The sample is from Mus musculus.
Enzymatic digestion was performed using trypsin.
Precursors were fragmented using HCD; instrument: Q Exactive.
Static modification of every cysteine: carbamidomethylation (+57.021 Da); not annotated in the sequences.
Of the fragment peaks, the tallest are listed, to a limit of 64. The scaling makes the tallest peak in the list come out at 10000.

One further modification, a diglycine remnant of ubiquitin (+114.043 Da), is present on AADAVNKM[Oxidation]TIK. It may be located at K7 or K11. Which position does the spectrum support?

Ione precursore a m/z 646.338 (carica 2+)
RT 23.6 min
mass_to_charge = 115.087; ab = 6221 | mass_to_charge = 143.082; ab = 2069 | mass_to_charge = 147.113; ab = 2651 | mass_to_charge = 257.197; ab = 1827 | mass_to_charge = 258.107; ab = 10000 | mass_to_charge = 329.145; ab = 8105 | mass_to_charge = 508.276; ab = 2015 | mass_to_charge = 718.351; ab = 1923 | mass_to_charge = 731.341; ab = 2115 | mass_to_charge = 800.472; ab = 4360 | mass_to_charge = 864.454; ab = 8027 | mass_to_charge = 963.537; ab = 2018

The peptide is AADAVNK[GG]M[Oxidation]TIK, with the modification on K7. Take y1 at 147.113 and y4 at 508.276: this evidence fits K7 and not K11.

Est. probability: 99%
Annotation:
  115.087 a2
  143.082 b2
  147.113 y1
  258.107 b3
  329.145 b4
  508.276 y4
  864.454 y6
  963.537 y7